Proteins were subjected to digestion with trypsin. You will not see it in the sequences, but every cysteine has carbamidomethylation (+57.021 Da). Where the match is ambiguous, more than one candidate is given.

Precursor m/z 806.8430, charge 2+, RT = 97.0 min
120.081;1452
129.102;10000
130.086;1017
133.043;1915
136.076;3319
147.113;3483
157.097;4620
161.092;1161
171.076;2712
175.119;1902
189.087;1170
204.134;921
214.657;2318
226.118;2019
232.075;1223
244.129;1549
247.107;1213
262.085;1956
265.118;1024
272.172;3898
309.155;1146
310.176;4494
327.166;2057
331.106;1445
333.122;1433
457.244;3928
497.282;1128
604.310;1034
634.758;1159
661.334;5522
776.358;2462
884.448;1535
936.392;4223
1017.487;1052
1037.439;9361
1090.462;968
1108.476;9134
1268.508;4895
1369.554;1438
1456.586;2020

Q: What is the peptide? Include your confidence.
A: GVSTCATCDGFFYK
Confidence: secure
Could also be: -

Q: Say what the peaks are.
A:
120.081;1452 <imm(F)>
129.102;10000 <a(2)>
130.086;1017 <y(1)-NH3>
133.043;1915 <imm(C(cam))>
136.076;3319 <imm(Y)>
147.113;3483 <y(1)>
157.097;4620 <b(2)>
161.092;1161 <internal-ST-CO>
171.076;2712 <internal-ST-H2O>
175.119;1902 <none>
189.087;1170 <internal-ST>
204.134;921 <none>
214.657;2318 <none>
226.118;2019 <b(3)-H2O>
232.075;1223 <internal-CA>
244.129;1549 <b(3)>
247.107;1213 <none>
262.085;1956 <internal-TC>
265.118;1024 <none>
272.172;3898 <none>
309.155;1146 <none>
310.176;4494 <y(2)>
327.166;2057 <b(4)-H2O>
331.106;1445 <none>
333.122;1433 <internal-TCA>
457.244;3928 <y(3)>
497.282;1128 <none>
604.310;1034 <y(4)>
634.758;1159 <y(10)++>
661.334;5522 <y(5)>
776.358;2462 <y(6)>
884.448;1535 <none>
936.392;4223 <y(7)>
1017.487;1052 <none>
1037.439;9361 <y(8)>
1090.462;968 <y(9)-H2O>
1108.476;9134 <y(9)>
1268.508;4895 <y(10)>
1369.554;1438 <y(11)>
1456.586;2020 <y(12)>

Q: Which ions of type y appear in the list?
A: y1, y2, y3, y4, y5, y6, y7, y8, y9, y10, y11 and y12.